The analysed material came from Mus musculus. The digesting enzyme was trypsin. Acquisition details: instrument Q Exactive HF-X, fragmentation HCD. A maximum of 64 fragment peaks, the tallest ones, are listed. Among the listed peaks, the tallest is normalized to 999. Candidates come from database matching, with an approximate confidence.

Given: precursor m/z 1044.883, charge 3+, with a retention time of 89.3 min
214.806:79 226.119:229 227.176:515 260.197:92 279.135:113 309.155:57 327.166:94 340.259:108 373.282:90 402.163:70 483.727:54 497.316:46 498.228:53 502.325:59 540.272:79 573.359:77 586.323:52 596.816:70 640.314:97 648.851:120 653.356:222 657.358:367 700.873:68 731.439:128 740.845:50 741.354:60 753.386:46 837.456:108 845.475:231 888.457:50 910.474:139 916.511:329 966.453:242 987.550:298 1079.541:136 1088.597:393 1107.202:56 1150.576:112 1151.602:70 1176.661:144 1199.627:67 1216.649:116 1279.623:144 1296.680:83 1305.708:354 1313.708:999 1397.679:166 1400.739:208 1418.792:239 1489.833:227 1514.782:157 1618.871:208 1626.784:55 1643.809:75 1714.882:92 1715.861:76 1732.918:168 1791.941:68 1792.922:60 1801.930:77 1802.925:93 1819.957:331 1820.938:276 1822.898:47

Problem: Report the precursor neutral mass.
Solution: Using (m/z − 1.00728) × 3, the mass is 3131.627 Da.

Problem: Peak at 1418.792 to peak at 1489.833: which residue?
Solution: Gap: 71.041 | Match: alanine (A) | Residue mass: 71.037

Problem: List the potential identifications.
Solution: LLIPERDPLEEIAENSPQTAANSAAELLK
Conf.: confident, 99%

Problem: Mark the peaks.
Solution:
* 1313.708 = y13
* 227.176 = b2
* 1088.597 = y11
* 657.358 = y13²⁺
* 1305.708 = b11
* 1819.957 = b16
* 916.511 = y9
* 987.550 = y10
* 1418.792 = b12
* 845.475 = y8
* 226.119 = internal PQ
* 1489.833 = b13
* 653.356 = b11²⁺
* 1400.739 = y14
* 1618.871 = b14
* 1732.918 = b15
* 1514.782 = y15
* 1176.661 = b10
* 910.474 = b16²⁺
* 648.851 = y13-NH3²⁺
* 1216.649 = y12
* 340.259 = b3
* 327.166 = internal PQT
* 1802.925 = b16-NH3
* 260.197 = y2
* 373.282 = y3
* 1296.680 = y13-NH3
* 573.359 = y5
* 1801.930 = b16-H2O
* 402.163 = internal AENS
* 700.873 = y14²⁺
* 1791.941 = a16
* 1199.627 = y12-NH3
* 502.325 = y4
* 309.155 = internal PQT-H2O
* 498.228 = internal PERD

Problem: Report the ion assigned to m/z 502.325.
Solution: Identity of m/z 502.325: y4 - the last 4 residues (ELLK), charge 1+.

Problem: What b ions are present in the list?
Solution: b2, b3, b10, b11, b12, b13, b14, b15 and b16.